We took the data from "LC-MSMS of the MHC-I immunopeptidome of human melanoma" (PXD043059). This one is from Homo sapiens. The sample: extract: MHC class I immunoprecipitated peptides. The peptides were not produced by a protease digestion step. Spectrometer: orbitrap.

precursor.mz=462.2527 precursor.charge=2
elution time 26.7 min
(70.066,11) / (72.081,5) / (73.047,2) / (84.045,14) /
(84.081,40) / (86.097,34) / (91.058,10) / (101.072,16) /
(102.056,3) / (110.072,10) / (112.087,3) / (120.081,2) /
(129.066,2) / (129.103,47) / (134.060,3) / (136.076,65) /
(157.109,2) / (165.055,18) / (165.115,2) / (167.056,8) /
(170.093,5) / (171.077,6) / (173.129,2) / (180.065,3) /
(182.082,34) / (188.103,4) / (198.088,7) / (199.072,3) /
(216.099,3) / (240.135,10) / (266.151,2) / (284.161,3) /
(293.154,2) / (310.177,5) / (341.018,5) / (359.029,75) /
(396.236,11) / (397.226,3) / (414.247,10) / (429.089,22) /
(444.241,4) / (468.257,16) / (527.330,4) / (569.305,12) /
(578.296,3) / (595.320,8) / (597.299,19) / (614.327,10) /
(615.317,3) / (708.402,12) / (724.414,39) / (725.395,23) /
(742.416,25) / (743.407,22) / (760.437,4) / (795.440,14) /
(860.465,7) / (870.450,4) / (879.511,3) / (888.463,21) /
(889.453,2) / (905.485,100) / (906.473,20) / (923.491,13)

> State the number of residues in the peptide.
7 residues.

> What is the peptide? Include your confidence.
QSIREKY (prob. 90%)

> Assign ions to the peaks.
182.082: y_1+ | 310.177: y_2+ | 595.320: y_4+ | 708.402: y_5+ | 795.440: y_6+ | 216.099: b_2+ | 614.327: b_5+ | 742.416: b_6+ | 293.154: y_2-NH3+ | 578.296: y_4-NH3+ | 198.088: b_2-H2O+ | 199.072: b_2-NH3+ | 468.257: b_4-NH3+ | 597.299: b_5-NH3+ | 724.414: b_6-H2O+ | 725.395: b_6-NH3+ | 101.072: a_1+ | 188.103: a_2+ | 923.491: p+ | 396.236: int. REK-H2O | 414.247: int. REK | 527.330: int. IREK | 84.045: imm(E-H2O) | 84.081: imm(K-NH3) | 86.097: imm(L/I) | 102.056: imm(E) | 112.087: imm(R-NH3) | 136.076: imm(Y)

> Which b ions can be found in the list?
b2, b5 and b6.

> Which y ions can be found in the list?
y1, y2, y4, y5 and y6.

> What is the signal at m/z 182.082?
m/z 182.082: y_1+, the last residue (Y), charge 1+.